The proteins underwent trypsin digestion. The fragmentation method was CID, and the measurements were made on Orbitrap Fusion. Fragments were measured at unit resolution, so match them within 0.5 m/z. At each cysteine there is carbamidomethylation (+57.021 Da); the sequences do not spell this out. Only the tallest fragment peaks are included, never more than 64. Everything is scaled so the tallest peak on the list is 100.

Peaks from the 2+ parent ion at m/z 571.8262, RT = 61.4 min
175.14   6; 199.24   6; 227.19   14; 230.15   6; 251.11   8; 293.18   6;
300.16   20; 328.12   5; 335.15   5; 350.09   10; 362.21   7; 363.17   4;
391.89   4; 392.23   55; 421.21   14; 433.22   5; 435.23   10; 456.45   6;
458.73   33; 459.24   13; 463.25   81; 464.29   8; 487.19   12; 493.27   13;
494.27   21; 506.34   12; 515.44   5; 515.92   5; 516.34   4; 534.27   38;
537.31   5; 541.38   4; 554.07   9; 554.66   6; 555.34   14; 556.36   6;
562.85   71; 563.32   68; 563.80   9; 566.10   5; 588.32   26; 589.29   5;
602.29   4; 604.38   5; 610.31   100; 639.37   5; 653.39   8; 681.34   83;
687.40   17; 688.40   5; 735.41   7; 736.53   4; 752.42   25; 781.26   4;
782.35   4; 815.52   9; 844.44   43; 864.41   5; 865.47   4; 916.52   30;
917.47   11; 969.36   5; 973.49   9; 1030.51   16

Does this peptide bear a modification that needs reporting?
Modifications to report: none.

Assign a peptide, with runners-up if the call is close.
ILTQVDANLR
P(correct): 0.99

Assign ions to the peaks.
y1 +R 175.14; y5 588.32; y6 +V 687.40; y7 +Q 815.52; y8 +T 916.52; y8²⁺ 458.73; y9²⁺ +L 515.44; b2 +IL 227.19; b3 +T 328.12; b5 +QV 555.34; y9-H2O²⁺ 506.34; b5-H2O 537.31; b6-NH3 653.39; a2 199.24; a3 300.16; p-H2O²⁺ 562.85; b5 M+1 556.36; y5 M+1 589.29; y6 M+1 688.40; y8 M+1 917.47

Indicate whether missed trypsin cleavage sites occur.
Count: 0.

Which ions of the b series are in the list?
b2, b3 and b5.

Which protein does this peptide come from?
Enhancer of mRNA-decapping protein 4 C-terminal domain-containing protein (AB1Y20_009062, A0AB34K0B9), residues 1054 to 1063.